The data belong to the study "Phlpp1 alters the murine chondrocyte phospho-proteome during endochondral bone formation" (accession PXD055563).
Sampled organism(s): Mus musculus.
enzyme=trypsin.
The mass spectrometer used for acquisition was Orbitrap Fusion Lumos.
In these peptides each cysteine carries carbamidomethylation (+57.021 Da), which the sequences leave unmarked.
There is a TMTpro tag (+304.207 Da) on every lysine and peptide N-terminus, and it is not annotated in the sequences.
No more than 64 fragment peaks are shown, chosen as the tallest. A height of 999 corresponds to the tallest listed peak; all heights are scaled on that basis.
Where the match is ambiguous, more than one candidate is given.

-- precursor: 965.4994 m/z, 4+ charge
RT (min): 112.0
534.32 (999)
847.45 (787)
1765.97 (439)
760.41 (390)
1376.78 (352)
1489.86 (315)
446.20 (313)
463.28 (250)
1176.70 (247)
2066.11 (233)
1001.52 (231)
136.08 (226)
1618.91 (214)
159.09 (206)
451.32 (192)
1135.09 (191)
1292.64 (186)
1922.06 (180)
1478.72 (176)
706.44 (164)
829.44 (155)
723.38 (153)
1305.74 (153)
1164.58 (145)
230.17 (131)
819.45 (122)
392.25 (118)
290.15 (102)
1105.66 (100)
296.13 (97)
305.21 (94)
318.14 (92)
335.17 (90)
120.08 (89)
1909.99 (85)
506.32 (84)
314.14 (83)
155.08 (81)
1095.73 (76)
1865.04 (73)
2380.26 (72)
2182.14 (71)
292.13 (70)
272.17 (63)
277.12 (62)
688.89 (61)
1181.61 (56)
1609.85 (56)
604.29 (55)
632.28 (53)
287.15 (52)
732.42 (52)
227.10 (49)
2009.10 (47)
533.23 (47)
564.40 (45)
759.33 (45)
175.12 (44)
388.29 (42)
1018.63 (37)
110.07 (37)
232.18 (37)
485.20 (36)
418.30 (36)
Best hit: SAAPESPGYQWLSDGSGVFEIAEASGVRPGTK (high, 99%)
Calculated mass: 3857.9721 Da; Intensity explained: 81%; Cleavages seen: 23 of 31; Observed mass: 3857.968 Da; Order not fixed by the main ion series: P4-E5, P7-G8, L12-D14, G26-R28, P29-T31
Explained peaks: 120.08 immonium F, 136.08 immonium Y, 155.08 internal PG, 159.09 immonium W, 227.10 internal PE, 277.12 internal FE, 292.13 internal YQ, 305.21 intact tag, 318.14 internal PGY, 392.25 b1+, 446.20 internal PGYQ, 451.32 y1+, 463.28 b2+, 506.32 a3+, 534.32 b3+, 632.28 internal PGYQW, 688.89 y11++, 706.44 y4+, 732.42 a5+, 760.41 b5+, 819.45 a6+, 829.44 b6-H2O+, 847.45 b6+, 1001.52 b8+, 1018.63 y7+, 1105.66 y8+, 1164.58 b9+, 1176.70 y9+, 1292.64 b10+, 1305.74 y10+, 1376.78 y11+, 1478.72 b11+, 1489.86 y12+, 1618.91 y13+, 1765.97 y14+, 1865.04 y15+, 1922.06 y16+, 2009.10 y17+, 2066.11 y18+